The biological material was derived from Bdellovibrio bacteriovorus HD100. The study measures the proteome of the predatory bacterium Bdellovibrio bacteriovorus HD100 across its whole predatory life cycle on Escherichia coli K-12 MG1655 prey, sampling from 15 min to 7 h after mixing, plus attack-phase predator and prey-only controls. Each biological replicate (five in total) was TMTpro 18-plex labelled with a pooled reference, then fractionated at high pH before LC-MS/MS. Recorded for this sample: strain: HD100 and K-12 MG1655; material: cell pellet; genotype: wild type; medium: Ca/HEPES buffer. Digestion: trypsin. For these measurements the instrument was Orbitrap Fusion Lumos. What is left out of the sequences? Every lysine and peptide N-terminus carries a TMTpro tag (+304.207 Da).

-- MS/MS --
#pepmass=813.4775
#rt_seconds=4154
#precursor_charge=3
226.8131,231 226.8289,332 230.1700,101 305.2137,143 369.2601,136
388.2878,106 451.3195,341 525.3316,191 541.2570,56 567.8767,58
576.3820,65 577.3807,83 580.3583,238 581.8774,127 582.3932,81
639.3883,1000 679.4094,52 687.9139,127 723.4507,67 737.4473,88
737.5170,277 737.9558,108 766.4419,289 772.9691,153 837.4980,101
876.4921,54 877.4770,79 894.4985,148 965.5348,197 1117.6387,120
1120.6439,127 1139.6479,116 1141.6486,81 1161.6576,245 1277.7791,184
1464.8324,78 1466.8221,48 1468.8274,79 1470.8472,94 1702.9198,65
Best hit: KPTNLDPVAQWEK, probability 0.99
Modifications: only the fixed ones
Error: -1.8 ppm
Matched intensity: 68%
Bond coverage: 10 of 12
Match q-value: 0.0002
Taxon: Bdellovibrio bacteriovorus
Annotation: y1 451.3195, y2 580.3583, y3 766.4419, y4 894.4985, y5 965.5348, y7 1161.6576, b1 737.5170, b1^2 369.2601, b4^2 525.3316, b5^2 581.8774, b6 1277.7791, b6^2 639.3883, b7^2 687.9139, b8^2 737.4473, b9^2 772.9691, y4-H2O 876.4921, y4-NH3 877.4770, b7-NH3^2 679.4094, PTNLD internal 541.2570, tag ion 305.2137, b8^2 13C 737.9558